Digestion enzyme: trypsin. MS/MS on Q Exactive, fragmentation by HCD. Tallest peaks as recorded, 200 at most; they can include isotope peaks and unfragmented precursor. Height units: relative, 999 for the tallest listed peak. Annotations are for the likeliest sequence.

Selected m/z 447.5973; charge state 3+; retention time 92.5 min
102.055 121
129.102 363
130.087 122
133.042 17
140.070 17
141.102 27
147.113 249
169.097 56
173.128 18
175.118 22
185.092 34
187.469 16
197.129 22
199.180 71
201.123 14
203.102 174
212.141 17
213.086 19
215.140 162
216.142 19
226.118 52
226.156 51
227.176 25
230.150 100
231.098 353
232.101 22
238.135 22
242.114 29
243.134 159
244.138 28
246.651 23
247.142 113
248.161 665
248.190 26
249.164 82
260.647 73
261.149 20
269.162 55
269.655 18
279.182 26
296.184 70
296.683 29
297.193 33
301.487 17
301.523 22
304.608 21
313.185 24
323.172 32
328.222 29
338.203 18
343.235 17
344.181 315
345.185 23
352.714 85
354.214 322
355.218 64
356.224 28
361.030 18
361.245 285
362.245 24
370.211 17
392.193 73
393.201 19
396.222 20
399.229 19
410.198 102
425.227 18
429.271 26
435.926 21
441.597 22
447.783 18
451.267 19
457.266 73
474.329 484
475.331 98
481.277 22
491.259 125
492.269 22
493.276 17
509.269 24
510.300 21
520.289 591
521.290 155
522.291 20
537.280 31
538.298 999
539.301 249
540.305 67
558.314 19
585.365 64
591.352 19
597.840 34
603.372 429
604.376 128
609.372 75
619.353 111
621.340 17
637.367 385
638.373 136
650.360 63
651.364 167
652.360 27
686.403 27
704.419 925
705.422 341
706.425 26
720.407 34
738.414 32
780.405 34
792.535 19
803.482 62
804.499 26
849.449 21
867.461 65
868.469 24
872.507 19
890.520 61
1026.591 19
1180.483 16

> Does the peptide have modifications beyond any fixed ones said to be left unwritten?
No modification to report.

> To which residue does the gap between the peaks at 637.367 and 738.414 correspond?
Gap 101.047: threonine (T), residue mass 101.048.

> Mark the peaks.
* 147.113 = y1
* 248.161 = y2
* 361.245 = y3
* 474.329 = y4
* 603.372 = y5
* 704.419 = y6
* 352.714 = y6²⁺
* 803.482 = y7
* 890.520 = y8
* 558.314 = y11²⁺
* 226.156 = b2
* 297.193 = b3
* 354.214 = b4
* 451.267 = b5
* 538.298 = b6
* 269.655 = b6²⁺
* 637.367 = b7
* 738.414 = b8
* 867.461 = b9
* 597.840 = b12²⁺
* 129.102 = y1-H2O
* 130.087 = y1-NH3
* 230.150 = y2-H2O
* 343.235 = y3-H2O
* 585.365 = y5-H2O
* 686.403 = y6-H2O
* 872.507 = y8-H2O
* 1026.591 = y10-H2O
* 279.182 = b3-H2O
* 169.097 = b4-NH3²⁺
* 520.289 = b6-H2O
* 260.647 = b6-H2O²⁺
* 619.353 = b7-H2O
* 720.407 = b8-H2O
* 849.449 = b9-H2O
* 425.227 = b9-H2O²⁺
* 510.300 = a6
* 609.372 = a7
* 441.597 = parent-H2O³⁺
* 173.128 = int VT-CO
* 185.092 = int PS
* 197.129 = int IT-H2O
* 199.180 = int LI-CO
* 201.123 = int VT
* 203.102 = int TE-CO
* 213.086 = int TE-H2O
* 215.140 = int IT
* 226.118 = int PAG
* 227.176 = int LI
* 231.098 = int TE
* 242.114 = int GPS
* 243.134 = int EL
* 323.172 = int PAGP
* 328.222 = int LIT
* 344.181 = int TEL
* 457.266 = int TELI
* 509.269 = int PAGPSV
* 102.055 = immonium E
* 216.142 = int IT M+1
* 232.101 = int TE M+1
* 244.138 = int EL M+1
* 249.164 = y2 M+1
* 261.149 = b6-H2O²⁺ M+1
* 345.185 = int TEL M+1
* 355.218 = b4 M+1
* 356.224 = b4 M+2
* 475.331 = y4 M+1
* 521.290 = b6-H2O M+1
* 522.291 = b6-H2O M+2
* 539.301 = b6 M+1
* 540.305 = b6 M+2
* 604.376 = y5 M+1
* 638.373 = b7 M+1
* 705.422 = y6 M+1
* 706.425 = y6 M+2
* 868.469 = b9 M+1

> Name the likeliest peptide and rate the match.
KPAGPSVTELITK, high

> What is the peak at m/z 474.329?
The peak at m/z 474.329 is y4: the last 4 residues (LITK), charge 1+.

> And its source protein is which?
Histone H1.01 (P08284, Gallus gallus), residues 35 to 47 (other genes whose proteins hold it: 9).

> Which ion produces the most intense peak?
The ion at m/z 538.298 is b6, corresponding to the first 6 residues (KPAGPS), charge 1+.